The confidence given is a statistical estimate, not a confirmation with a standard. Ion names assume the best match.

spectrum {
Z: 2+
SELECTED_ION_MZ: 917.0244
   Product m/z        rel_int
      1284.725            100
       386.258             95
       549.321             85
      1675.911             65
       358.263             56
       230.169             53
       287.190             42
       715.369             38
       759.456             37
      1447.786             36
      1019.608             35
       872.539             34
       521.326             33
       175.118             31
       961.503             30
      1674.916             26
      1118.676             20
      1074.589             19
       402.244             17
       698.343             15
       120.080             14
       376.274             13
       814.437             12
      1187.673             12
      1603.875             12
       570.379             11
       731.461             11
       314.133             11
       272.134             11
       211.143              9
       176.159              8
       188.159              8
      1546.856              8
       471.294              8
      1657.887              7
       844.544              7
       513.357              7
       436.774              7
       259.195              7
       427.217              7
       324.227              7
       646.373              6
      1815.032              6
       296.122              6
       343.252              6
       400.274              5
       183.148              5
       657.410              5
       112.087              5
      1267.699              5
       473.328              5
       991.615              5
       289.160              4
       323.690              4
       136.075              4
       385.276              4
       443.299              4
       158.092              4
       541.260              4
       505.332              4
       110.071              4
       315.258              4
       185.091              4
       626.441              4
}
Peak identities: y1 = 175.118, y2 = 289.160, y3 = 402.244, y6 = 715.369, y7 = 814.437, y8 = 961.503, y9 = 1074.589, y10 = 1187.673, y11 = 1284.725, y12 = 1447.786, y13 = 1546.856, b1 = 287.190, b2 = 386.258, b3 = 549.321, b4 = 646.373, b5 = 759.456, b6 = 872.539, b7 = 1019.608, b8 = 1118.676, y1-17 = 158.092, y2-17 = 272.134, y6-17 = 698.343, y11-17 = 1267.699, a1 = 259.195, a2 = 358.263, a3 = 521.326, a5 = 731.461, a6 = 844.544, a7 = 991.615, PL-28 internal = 183.148, PS internal = 185.091, PL internal = 211.143, PSE-18 internal = 296.122, PSE internal = 314.133, PLI internal = 324.227, PSEI internal = 427.217, PLIF internal = 471.294, PSEIN internal = 541.260, imm R-17 = 112.087, imm F = 120.080, imm Y = 136.075, whole tag = 230.169
Proposed peptide: [TMT6plex]-GVYPLIFVPSEINR
Match confidence: 99%
Chemical formula: C84[13C]4H138N19[15N]O22 | Monoisotopic mass: 1832.0399 Da | Precursor error: -3.1 ppm | Backbone bonds with an ion: 11 of 13 | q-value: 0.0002 | Protein's organism: Nematostella vectensis | Residues whose order the peaks leave open: P9-E11

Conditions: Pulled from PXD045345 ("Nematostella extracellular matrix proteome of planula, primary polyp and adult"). The sample comes from Nematostella vectensis. Recorded for this sample: material: decellularized mesoglea (extracellular matrix). Protease: trypsin. Instrument for these spectra: Q Exactive.